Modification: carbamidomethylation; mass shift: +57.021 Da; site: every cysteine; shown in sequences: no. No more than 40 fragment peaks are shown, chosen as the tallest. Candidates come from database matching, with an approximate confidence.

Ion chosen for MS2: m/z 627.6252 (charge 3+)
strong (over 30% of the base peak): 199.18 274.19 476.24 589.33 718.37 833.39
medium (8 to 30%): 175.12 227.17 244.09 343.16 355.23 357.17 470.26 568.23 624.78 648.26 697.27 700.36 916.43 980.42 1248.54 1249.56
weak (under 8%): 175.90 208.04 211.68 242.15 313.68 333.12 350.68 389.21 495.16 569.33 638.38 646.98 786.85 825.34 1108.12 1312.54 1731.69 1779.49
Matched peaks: y1 +R (175.12) | y2 +V (274.19) | y3 +D (389.21) | y4 +S (476.24) | y5 +L (589.33) | y6 +E (718.37) | y7 +D (833.39) | y8 +M(ox) (980.42) | y11 +GQM(ox) (1312.54) | b2 +IL (227.17) | b3 +Q (355.23) | b4 +D (470.26) | b5 +V (569.33) | y6-H2O (700.36) | y8-CH4SO (916.43) | y11-CH4SO (1248.54) | y11-NH3²⁺ (648.26) | a2 (199.18) | int. LQ (242.15) | int. QD (244.09) | int. GQM(ox) (333.12) | int. QDV (343.16) | int. LQD (357.17)
Candidate: ILQDVGQM(ox)M(ox)DELSDVR (99%)
Cleavages seen: 12 of 15; Residues whose order the peaks leave open: G6-M8

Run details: The peptides result from digestion with trypsin. The measurements used Orbitrap Fusion Lumos as the mass spectrometer and HCD for fragmentation.